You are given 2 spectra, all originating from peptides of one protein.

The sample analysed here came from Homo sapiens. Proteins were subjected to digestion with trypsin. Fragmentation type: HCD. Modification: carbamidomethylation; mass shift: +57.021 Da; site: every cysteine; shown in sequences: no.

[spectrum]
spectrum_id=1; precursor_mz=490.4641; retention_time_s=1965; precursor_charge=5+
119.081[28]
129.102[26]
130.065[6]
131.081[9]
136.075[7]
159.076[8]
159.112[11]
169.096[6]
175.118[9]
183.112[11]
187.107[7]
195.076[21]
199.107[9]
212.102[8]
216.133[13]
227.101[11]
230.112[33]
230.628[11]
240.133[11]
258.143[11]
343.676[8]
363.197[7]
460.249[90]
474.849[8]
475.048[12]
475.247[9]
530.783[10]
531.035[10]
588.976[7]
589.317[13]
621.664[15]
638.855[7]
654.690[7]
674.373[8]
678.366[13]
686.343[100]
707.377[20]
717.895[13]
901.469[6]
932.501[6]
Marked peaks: 131.081 int(SA-CO) | 136.075 Y immonium | 159.076 int(SA) | 159.112 int(VS-CO) | 169.096 int(VS-H2O) | 175.118 y1 | 187.107 int(VS) | 199.107 int(PE-CO) | 212.102 b2-H2O | 216.133 int(SK) | 227.101 int(PE) | 230.112 b2 | 230.628 y4^2 | 240.133 int(VSA-H2O) | 258.143 int(VSA) | 343.676 y6^2 | 363.197 y3 | 460.249 y4 | 621.664 y15^3 | 654.690 y16^3 | 678.366 y17^3 | 686.343 y6 | 707.377 y18^3 | 901.469 y8
Interpretation: TQVSAVVQRKYWTSKPEPSTR
Match confidence: near certain
Other candidates: none in contention

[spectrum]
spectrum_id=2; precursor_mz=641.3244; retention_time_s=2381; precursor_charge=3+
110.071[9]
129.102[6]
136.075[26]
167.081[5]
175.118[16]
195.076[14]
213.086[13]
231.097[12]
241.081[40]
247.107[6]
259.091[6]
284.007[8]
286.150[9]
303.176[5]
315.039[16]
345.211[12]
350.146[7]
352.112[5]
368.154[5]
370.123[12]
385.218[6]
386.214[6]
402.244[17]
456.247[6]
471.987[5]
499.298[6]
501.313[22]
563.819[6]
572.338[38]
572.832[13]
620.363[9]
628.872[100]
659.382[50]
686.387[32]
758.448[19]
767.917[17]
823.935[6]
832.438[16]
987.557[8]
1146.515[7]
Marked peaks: 136.075 Y immonium | 175.118 y1 | 231.097 a2 | 241.081 b2-H2O | 259.091 b2 | 286.150 y2-NH3 | 303.176 y2 | 370.123 b3-H2O | 385.218 y3-NH3 | 386.214 int(RTQ) | 402.244 y3 | 499.298 int(IRTQ) | 501.313 y4 | 563.819 y10-NH3^2 | 620.363 y11-NH3^2 | 628.872 y11^2 | 659.382 y6 | 686.387 y12^2 | 758.448 y7 | 767.917 y13^2 | 832.438 y14^2 | 987.557 y9
Interpretation: EEEYDIRTQVSAVVQR
Match confidence: near certain
Other candidates: none in contention

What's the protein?
Tripartite motif-containing protein 16 (TRIM16, O95361).

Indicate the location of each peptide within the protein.
EEEYDIRTQVSAVVQR (338-353), TQVSAVVQRKYWTSKPEPSTR (345-365).

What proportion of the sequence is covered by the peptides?
In residues: 28 of 564, or 5%.